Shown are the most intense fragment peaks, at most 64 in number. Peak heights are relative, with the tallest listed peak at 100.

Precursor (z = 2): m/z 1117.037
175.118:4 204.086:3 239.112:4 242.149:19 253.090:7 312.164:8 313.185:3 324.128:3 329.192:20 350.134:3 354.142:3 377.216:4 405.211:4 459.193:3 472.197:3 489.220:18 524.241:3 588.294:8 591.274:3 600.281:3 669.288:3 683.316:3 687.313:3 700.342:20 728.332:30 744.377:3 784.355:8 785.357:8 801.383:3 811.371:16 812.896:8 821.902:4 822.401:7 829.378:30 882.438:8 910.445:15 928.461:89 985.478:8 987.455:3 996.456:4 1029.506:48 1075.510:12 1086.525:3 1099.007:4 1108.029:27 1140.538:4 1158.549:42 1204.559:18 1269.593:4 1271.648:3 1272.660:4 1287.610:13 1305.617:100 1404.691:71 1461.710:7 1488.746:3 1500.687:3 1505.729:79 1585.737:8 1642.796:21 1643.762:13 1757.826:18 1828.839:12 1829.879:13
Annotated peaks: 175.118 is y1 | 329.192 is y3 | 489.220 is y4 | 588.294 is y5 | 744.377 is y7 | 1029.506 is y10 | 1158.549 is y11 | 1404.691 is y13 | 1505.729 is y14 | 1642.796 is y15 | 821.902 is y15++ | 1757.826 is y16 | 1828.839 is y17 | 996.456 is y18++ | 242.149 is b3 | 405.211 is b4 | 591.274 is b6 | 728.332 is b7 | 829.378 is b8 | 928.461 is b9 | 1075.510 is b10 | 1204.559 is b11 | 1305.617 is b12 | 312.164 is y3-NH3 | 472.197 is y4-NH3 | 1140.538 is y11-H2O | 812.896 is y15-H2O++ | 987.455 is y18-H2O++ | 811.371 is b8-H2O | 910.445 is b9-H2O | 1287.610 is b12-H2O | 377.216 is a4 | 700.342 is a7 | 801.383 is a8 | 1108.029 is prec-H2O++ | 239.112 is int(HT) | 253.090 is int(DH) | 324.128 is int(ADH) | 350.134 is int(YAD) | 600.281 is int(PSGVVC[Carbamidomethyl]) | 822.401 is y15++ iso1
Candidates, best first:
1. AAVYADHTVFETPSGVVC[Carbamidomethyl]PGR (confidence 0.99)
Explained intensity: 87%; Cleavages seen: 15 of 20; From protein: Apple domain-containing protein (MEDL_58046, A0A8S3UQX7); Location: 61-81

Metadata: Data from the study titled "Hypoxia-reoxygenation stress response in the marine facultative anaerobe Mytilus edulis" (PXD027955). The biological source of the sample is Mytilus edulis. Digestion: trypsin. The experiment used Q Exactive as its mass spectrometer.